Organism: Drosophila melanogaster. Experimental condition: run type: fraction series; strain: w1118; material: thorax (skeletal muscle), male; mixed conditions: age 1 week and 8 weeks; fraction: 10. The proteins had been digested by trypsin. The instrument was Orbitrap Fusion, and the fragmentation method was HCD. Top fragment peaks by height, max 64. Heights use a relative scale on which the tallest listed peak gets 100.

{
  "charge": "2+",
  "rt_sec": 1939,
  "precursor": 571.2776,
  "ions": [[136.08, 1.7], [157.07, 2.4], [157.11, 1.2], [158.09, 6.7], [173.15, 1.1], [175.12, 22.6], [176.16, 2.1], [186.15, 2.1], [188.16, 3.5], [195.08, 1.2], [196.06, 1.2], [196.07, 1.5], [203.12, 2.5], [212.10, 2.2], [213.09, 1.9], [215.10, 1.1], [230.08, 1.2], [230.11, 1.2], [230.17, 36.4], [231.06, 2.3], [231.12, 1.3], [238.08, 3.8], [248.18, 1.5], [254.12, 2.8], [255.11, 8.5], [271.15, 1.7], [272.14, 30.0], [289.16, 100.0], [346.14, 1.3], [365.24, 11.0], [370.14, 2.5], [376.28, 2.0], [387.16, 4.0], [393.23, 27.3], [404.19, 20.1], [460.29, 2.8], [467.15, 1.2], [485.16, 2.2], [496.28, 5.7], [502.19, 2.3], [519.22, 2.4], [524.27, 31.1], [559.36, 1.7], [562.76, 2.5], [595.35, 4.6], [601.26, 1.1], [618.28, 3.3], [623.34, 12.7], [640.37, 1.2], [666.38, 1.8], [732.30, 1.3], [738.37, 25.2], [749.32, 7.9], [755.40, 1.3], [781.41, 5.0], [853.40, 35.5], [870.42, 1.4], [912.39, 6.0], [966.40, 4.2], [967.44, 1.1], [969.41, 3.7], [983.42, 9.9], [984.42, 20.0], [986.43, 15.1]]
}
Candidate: [TMT6plex]-YMVDDNR 99%
PTMs: a TMT 6/10/11-plex tag on the N-terminus; Monoisotopic mass: 1140.5436 Da; Precursor error: -2.6 ppm; Intensity explained: 77%; Cleavages seen: 6 of 6; Residues whose order the peaks leave open: none
Fragment ions: {"y1": 175.12, "y2": 289.16, "y3": 404.19, "y4": 519.22, "y5": 618.28, "y6": 749.32, "b1": 393.23, "b2": 524.27, "b3": 623.34, "b4": 738.37, "b5": 853.40, "b6": 967.44, "y1-H2O": 157.11, "y1-NH3": 158.09, "y2-H2O": 271.15, "y2-NH3": 272.14, "y3-NH3": 387.16, "y4-NH3": 502.19, "y5-NH3": 601.26, "y6-NH3": 732.30, "a1": 365.24, "a2": 496.28, "a3": 595.35, "parent-NH3²⁺": 562.76, "int MV-CO": 203.12, "int VD": 215.10, "int DN": 230.08, "int DD": 231.06, "int MV": 231.12, "int MVD": 346.14, "imm. Y": 136.08, "cleaved tag": 230.17}